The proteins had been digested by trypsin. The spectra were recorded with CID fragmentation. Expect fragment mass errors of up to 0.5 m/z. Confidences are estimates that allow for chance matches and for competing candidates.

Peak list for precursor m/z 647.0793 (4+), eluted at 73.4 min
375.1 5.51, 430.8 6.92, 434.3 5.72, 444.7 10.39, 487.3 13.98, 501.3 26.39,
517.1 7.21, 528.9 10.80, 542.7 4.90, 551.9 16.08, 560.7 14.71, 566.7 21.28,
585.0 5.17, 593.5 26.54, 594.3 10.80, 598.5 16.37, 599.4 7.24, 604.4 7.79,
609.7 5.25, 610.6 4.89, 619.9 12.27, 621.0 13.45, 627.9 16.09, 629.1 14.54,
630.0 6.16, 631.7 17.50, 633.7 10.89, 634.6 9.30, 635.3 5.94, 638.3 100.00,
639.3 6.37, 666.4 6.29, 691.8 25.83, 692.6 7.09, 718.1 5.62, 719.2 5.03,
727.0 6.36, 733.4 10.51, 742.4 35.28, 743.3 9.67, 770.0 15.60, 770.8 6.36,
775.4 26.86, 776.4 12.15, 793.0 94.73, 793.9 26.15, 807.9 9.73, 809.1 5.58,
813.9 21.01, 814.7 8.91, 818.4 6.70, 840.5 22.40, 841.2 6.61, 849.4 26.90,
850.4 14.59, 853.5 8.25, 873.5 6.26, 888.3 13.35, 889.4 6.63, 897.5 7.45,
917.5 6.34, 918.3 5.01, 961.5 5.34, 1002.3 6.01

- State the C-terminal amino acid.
  Residue: lysine (K).

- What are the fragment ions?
    733.4 y6
  627.9 y10(2+)
  691.8 y11(2+) +Q
  742.4 y12(2+) +T
  793.0 y13(2+) +T
  849.4 y14(2+) +L
  888.3 b7
  551.9 b9(2+) +LT
  666.4 b11(2+) +TQ
  853.5 b14(2+) +CDR
  593.5 b10-18(2+)
  501.3 b8(2+) or y4-17
  775.4 b6 or b13(2+)
  889.4 b7 M+1

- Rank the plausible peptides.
  1. KQFLEELLTTQCDRFSQEEIK: confident, 99%

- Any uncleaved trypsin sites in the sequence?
  Cleavage did not occur after K1 and R14; the total is 2.

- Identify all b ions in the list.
  b7, b9, b11 and b14.

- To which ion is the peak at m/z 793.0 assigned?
  m/z 793.0 is y13(2+): the last 13 residues (TTQCDRFSQEEIK), charge 2+.